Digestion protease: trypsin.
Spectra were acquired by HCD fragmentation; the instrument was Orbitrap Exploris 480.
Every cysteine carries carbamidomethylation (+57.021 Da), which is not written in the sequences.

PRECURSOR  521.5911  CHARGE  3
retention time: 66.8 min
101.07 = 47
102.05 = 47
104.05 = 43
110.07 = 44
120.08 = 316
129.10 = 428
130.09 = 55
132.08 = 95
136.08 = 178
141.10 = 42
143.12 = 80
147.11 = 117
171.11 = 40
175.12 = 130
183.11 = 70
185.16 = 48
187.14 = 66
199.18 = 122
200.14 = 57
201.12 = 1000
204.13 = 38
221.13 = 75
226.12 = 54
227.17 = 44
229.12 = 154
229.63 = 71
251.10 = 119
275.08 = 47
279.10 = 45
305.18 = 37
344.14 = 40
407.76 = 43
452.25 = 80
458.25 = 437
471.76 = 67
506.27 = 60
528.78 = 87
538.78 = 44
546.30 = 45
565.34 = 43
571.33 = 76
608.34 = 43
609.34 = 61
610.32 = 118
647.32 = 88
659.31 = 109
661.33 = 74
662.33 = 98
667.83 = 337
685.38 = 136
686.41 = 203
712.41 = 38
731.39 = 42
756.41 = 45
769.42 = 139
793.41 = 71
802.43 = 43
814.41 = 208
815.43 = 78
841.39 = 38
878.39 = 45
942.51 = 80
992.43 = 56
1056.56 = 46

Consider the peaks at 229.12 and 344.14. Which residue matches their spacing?
A gap of 115.02 fits aspartate (D), residue mass 115.03.

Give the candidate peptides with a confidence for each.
{"DLDYNKENLPWR": "99%"}

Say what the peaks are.
175.12 y1; 458.25 y3; 229.63 y3^2; 571.33 y4; 685.38 y5; 942.51 y7; 471.76 y7^2; 1056.56 y8; 528.78 y8^2; 610.32 y9^2; 667.83 y10^2; 229.12 b2; 344.14 b3; 878.39 b7; 992.43 b8; 659.31 y10-NH3^2; 201.12 a2; 251.10 int(DY-CO); 279.10 int(DY); 102.05 imm E; 136.08 imm Y
Apparently also in the isolation window: NCGFIFTGK, 2+, precursor 522.25. Ions: 147.11 y1; 204.13 y2; 275.08 b2; 305.18 y3; 452.25 y4; 565.34 y5; 712.41 y6; 769.42 y7